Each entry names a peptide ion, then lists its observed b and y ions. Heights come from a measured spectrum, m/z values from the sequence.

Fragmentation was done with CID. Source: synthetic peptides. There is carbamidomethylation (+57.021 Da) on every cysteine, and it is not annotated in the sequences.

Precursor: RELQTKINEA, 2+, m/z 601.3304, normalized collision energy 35
983.563(77) = b8,
916.510(40) = y8,
869.520(717) = b7,
803.426(24) = y7,
756.436(550) = b6,
675.367(87) = y6,
628.341(449) = b5,
574.320(227) = y5,
556.807(999) = b9(2+),
527.294(597) = b4,
523.280(138) = y9(2+),
492.285(254) = b8(2+),
458.759(20) = y8(2+),
446.225(82) = y4,
435.264(292) = b7(2+),
399.235(195) = b3,
378.722(11) = b6(2+),
338.187(18) = y6(2+),
333.140(115) = y3,
287.663(10) = y5(2+),
286.151(98) = b2,
219.098(51) = y2

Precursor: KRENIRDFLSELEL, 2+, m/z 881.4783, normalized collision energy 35
850.456(175) = y7,
817.431(370) = y13(2+),
815.931(999) = b13(2+),
797.474(152) = b6,
751.410(240) = b12(2+),
739.380(94) = y12(2+),
703.387(35) = y6,
694.868(688) = b11(2+),
641.373(39) = b5,
630.346(57) = b10(2+),
590.303(61) = y5,
586.830(68) = b9(2+),
561.295(10) = y9(2+),
530.288(45) = b8(2+),
528.289(43) = b4,
503.271(16) = y4,
456.754(215) = b7(2+),
414.246(43) = b3,
374.229(13) = y3,
285.203(30) = b2,
261.145(12) = y2

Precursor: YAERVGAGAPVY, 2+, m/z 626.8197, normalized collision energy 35
1089.569(10) = y11,
1071.558(98) = b11,
1018.532(45) = y10,
972.490(11) = b10,
889.489(53) = y9,
875.437(836) = b9,
804.400(45) = b8,
747.378(143) = b7,
733.388(51) = y8,
676.341(70) = b6,
634.320(17) = y7,
619.320(86) = b5,
577.298(330) = y6,
536.283(999) = b11(2+),
520.251(84) = b4,
509.769(58) = y10(2+),
506.261(54) = y5,
486.749(169) = b10(2+),
449.239(59) = y4,
445.248(49) = y9(2+),
438.222(34) = b9(2+),
378.202(537) = y3,
374.193(14) = b7(2+),
364.150(30) = b3,
281.150(21) = y2,
235.108(30) = b2,
182.081(26) = y1

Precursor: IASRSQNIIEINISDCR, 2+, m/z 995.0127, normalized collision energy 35
1814.906(21) = b16,
1654.876(999) = b15,
1561.764(77) = y13,
1539.849(27) = b14,
1474.732(16) = y12,
1452.817(50) = b13,
1346.673(51) = y11,
1339.733(76) = b12,
1232.630(57) = y10,
1225.690(94) = b11,
1119.546(145) = y9,
1112.606(353) = b10,
1006.462(80) = y8,
983.563(70) = b9,
938.471(53) = y16(2+),
902.952(70) = y15(2+),
877.420(252) = y7,
870.479(72) = b8,
859.436(37) = y14(2+),
827.942(6) = b15(2+),
781.386(6) = y13(2+),
770.428(12) = b14(2+),
764.336(112) = y6,
757.395(51) = b7,
673.840(16) = y11(2+),
670.370(20) = b12(2+),
650.293(38) = y5,
643.352(29) = b6,
616.819(15) = y10(2+),
613.349(12) = b11(2+),
560.277(3) = y9(2+),
537.209(51) = y4,
515.294(18) = b5,
492.285(12) = b9(2+),
450.177(22) = y3,
428.262(34) = b4,
335.150(535) = y2